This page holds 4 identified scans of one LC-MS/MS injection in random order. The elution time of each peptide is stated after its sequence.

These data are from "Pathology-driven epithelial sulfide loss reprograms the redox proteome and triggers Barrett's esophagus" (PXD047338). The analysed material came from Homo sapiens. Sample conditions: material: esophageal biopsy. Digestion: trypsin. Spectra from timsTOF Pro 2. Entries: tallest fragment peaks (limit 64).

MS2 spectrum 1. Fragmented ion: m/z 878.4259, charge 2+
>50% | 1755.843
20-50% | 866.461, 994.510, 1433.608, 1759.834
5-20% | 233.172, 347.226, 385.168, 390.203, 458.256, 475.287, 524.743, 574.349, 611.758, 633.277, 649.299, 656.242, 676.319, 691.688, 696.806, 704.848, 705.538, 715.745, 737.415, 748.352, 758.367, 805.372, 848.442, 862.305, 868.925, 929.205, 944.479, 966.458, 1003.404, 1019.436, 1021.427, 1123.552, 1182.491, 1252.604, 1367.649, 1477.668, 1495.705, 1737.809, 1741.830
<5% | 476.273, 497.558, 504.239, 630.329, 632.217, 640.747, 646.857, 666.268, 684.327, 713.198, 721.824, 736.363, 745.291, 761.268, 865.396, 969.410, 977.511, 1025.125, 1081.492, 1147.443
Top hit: FIENEEQEYVQTVK
Posterior probability: 99%
Annotation:
y3: 347.226
y4: 475.287
y5: 574.349
y6: 737.415
y7: 866.461
y8: 994.510
y9: 1123.552
y10: 1252.604
y12: 1495.705
y12++: 748.352
b3: 390.203
b4: 504.239
b5: 633.277
b8: 1019.436
b9: 1182.491
y4-NH3: 458.256
y7-H2O: 848.442
y8-NH3: 977.511
y12-H2O: 1477.668
b6-NH3: 745.291
prec: 1755.843
Retention time: 58.0 min

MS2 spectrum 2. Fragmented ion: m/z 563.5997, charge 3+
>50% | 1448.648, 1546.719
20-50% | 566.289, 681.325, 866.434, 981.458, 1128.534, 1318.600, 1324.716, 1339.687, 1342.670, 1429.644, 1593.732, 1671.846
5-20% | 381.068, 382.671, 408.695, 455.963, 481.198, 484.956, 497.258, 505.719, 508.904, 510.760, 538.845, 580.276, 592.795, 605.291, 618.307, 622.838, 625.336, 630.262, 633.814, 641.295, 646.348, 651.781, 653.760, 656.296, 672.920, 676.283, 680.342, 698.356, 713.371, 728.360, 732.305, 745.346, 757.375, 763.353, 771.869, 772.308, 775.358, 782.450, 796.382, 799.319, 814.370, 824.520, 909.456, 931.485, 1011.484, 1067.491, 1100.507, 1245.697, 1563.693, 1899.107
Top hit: AAVEW[Trp->Kynurenin]FDGKDFQGSK
Posterior probability: 85%
Annotation:
y5: 566.289
y6: 681.325
y8: 866.434
y9: 981.458
y10: 1128.534
y11: 1318.600
y13: 1546.719
y12-H2O: 1429.644
Retention time: 63.7 min

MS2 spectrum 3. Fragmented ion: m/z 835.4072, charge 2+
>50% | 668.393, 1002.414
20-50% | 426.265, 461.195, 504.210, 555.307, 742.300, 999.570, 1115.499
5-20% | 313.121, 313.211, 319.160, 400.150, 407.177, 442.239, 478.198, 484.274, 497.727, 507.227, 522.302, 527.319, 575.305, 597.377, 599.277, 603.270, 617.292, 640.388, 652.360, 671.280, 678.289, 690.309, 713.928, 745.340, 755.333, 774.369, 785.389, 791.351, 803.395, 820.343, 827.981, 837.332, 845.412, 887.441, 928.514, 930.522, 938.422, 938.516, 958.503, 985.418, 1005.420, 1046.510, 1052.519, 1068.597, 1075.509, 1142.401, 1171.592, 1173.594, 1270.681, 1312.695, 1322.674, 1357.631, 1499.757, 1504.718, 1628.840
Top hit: AQILELPYAGDVSM[Oxidation]F
Posterior probability: 99%
Annotation:
y2: 313.121
y3: 400.150
y6: 671.280
y7: 742.300
y9: 1002.414
y10: 1115.499
y12: 1357.631
b4: 426.265
b5: 555.307
b6: 668.393
b8: 928.514
b9: 999.570
b11: 1171.592
b12: 1270.681
b14: 1504.718
y9-CH4SO: 938.422
a5: 527.319
int. QILE: 484.274
int. PYAGDV: 603.270
Retention time: 123.1 min

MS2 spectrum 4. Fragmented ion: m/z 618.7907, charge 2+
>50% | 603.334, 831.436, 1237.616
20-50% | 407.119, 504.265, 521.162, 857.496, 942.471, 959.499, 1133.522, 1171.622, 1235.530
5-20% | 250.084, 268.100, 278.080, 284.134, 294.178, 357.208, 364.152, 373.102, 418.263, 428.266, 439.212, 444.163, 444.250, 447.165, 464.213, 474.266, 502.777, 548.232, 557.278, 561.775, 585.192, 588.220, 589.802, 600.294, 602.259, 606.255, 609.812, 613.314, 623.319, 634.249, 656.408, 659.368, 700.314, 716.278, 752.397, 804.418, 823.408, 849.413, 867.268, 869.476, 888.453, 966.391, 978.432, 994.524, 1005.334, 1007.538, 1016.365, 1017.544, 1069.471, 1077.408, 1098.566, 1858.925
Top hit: NM[Dioxidation]QDLVEDLK
Posterior probability: 90%
Annotation:
y4: 504.265
y5: 603.334
y7: 831.436
y8: 959.499
y9++: 561.775
b2: 278.080
b4: 521.162
b5: 634.249
y3-H2O: 357.208
y8-NH3: 942.471
a2: 250.084
a5: 606.255
int. M[Dioxidation]QD: 407.119
Retention time: 55.2 min